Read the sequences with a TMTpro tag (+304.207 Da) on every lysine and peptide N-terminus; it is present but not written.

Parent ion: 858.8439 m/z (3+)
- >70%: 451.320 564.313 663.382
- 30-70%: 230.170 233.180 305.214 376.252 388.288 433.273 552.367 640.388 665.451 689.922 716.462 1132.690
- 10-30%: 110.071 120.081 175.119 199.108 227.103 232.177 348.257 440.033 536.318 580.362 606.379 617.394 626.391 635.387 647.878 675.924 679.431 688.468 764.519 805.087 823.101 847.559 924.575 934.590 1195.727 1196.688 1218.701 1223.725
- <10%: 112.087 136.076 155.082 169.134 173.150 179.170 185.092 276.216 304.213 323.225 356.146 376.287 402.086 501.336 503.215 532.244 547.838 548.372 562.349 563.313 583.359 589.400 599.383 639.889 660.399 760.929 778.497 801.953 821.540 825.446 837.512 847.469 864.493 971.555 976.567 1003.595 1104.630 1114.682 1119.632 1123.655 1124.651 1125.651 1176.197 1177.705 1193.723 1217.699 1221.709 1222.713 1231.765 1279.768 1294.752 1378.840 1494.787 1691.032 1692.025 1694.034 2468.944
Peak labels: y1 +K (451.320) | y2 +T (552.367) | y3 +L (665.451) | y4 +V (764.519) | y8 (1196.688) | b1 +A (376.252) | b2 +G (433.273) | b3 +M (564.313) | b4 +V (663.382) | b6 +PS (847.469) | b7 +K (1279.768) | b7^2 (640.388) | b8 +V (1378.840) | b8^2 (689.922) | y5-CH4SO (847.559) | y6-CH4SO (934.590) | y8-CH4SO (1132.690) | y9-CH4SO (1231.765) | a1 (348.257) | a3 (536.318) | a4 (635.387) | precursor-CH4SO^3 (837.512) | internal PTSM(+15.99)V (532.244) | internal PSK-H2O (599.383) | internal PSK (617.394) | internal VPSK (716.462) | whole tag (305.214)
Best match: AGMVPSKVPTSM(+15.99)VLTK
Certainty: very high
Chemical formula: C96[13C]21H203N21[15N]6O31S2
Calculated monoisotopic mass: 2573.5106 Da
Precursor mass error: -0.3 ppm
Explained intensity: 52%
Bonds covered: 11 of 15
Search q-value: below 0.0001
Protein: Mitochondrial antiviral-signaling protein (MAVS, Q7Z434)
Position in protein: 356-371

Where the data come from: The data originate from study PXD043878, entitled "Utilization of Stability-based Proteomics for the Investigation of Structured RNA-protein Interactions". The sample was taken from Homo sapiens. The sample: strain: LNCaP; material: nuclear lysate. The protease here was trypsin. Spectra were acquired by HCD fragmentation; the instrument was Orbitrap Exploris 480.